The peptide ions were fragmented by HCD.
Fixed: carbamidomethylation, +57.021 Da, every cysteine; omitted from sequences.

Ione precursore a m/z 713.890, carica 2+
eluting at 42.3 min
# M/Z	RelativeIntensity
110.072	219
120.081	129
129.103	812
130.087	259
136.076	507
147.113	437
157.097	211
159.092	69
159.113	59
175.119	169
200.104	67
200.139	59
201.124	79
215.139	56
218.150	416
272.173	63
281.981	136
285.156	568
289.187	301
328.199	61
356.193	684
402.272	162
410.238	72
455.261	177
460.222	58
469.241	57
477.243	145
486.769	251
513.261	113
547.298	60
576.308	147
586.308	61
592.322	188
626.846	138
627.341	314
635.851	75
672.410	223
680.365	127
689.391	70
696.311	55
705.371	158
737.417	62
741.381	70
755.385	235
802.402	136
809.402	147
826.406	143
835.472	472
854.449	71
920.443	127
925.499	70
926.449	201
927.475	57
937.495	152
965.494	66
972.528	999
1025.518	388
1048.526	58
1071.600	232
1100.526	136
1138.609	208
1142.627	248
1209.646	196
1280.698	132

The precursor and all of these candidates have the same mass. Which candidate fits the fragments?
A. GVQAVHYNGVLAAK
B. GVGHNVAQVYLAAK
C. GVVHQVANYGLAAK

The answer is A, GVQAVHYNGVLAAK.

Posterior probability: 90%
Annotation:
110.072	imm(H)
129.103	a2
130.087	y1-NH3
136.076	imm(Y)
147.113	y1
157.097	b2
200.104	QA internal
200.139	y2-H2O
201.124	y2-NH3
218.150	y2
285.156	b3
289.187	y3
328.199	a4
356.193	b4
402.272	y4
455.261	b5
486.769	y9++
513.261	b10++
592.322	b6
627.341	y12-NH3++
635.851	y12++
672.410	y7
755.385	b7
835.472	y8
926.449	b9
972.528	y9
1025.518	b10
1071.600	y10
1138.609	b11
1142.627	y11
1209.646	b12